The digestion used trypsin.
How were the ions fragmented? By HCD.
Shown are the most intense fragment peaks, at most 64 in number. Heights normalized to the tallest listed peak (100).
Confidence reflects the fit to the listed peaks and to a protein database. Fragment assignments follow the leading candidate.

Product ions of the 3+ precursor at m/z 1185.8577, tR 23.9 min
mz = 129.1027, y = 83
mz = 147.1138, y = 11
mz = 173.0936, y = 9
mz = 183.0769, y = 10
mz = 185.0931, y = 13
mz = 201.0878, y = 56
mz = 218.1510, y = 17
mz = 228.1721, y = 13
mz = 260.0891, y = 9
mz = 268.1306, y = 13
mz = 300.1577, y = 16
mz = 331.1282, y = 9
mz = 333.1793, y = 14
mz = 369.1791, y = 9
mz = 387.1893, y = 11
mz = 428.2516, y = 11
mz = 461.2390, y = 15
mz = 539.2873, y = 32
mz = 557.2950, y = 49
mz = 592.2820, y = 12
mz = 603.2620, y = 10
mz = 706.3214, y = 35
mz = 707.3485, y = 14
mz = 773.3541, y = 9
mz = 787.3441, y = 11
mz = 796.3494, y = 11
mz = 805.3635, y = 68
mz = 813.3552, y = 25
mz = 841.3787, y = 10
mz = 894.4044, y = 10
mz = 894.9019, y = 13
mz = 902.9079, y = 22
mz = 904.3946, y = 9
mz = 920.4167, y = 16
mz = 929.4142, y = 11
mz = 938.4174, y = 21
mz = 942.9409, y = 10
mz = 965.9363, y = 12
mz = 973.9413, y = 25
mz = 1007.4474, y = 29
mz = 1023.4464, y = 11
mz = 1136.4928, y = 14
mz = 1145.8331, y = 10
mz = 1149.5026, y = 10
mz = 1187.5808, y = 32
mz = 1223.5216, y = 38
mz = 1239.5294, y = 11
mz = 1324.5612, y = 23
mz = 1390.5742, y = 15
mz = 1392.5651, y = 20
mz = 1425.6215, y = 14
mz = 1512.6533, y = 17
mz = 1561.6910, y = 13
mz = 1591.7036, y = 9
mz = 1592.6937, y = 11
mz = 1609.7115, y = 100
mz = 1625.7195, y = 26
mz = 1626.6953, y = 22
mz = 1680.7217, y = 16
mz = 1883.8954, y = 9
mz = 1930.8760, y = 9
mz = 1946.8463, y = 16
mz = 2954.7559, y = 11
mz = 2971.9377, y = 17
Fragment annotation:
m/z 129.1027: y1-H2O
m/z 147.1138: y1
m/z 173.0936: a2
m/z 183.0769: b2-H2O
m/z 185.0931: int. AP(+15.99)
m/z 201.0878: b2
m/z 218.1510: y2
m/z 228.1721: int. VK
m/z 260.0891: int. SGD
m/z 300.1577: b3
m/z 331.1282: int. ASGD
m/z 333.1793: y3
m/z 387.1893: int. AP(+15.99)TT
m/z 428.2516: b4
m/z 461.2390: y4
m/z 539.2873: b5-H2O
m/z 557.2950: b5
m/z 592.2820: y5
m/z 603.2620: y11-H2O++
m/z 706.3214: y6
m/z 773.3541: b14++
m/z 796.3494: y15-H2O++
m/z 805.3635: y15++
m/z 902.9079: b17++
m/z 920.4167: y8
m/z 929.4142: b18-H2O++
m/z 938.4174: b18++
m/z 973.9413: b19++
m/z 1007.4474: y9
m/z 1136.4928: y10
m/z 1223.5216: y11
m/z 1324.5612: y12
m/z 1425.6215: y13
m/z 1591.7036: y15-H2O
m/z 1592.6937: y15-NH3
m/z 1609.7115: y15
m/z 1680.7217: y16
m/z 1946.8463: b19
Suggested sequence: EAVKEPAKM(+15.99)ETDEASGDAAAP(+15.99)TTSESDVNMQDAK (99%)
Precursor mass error: +0.0 ppm; Bonds covered: 20 of 33; Order not shown by the fragments: E1-A2, P6-A14, S15-D17, A20-P21, D27-V28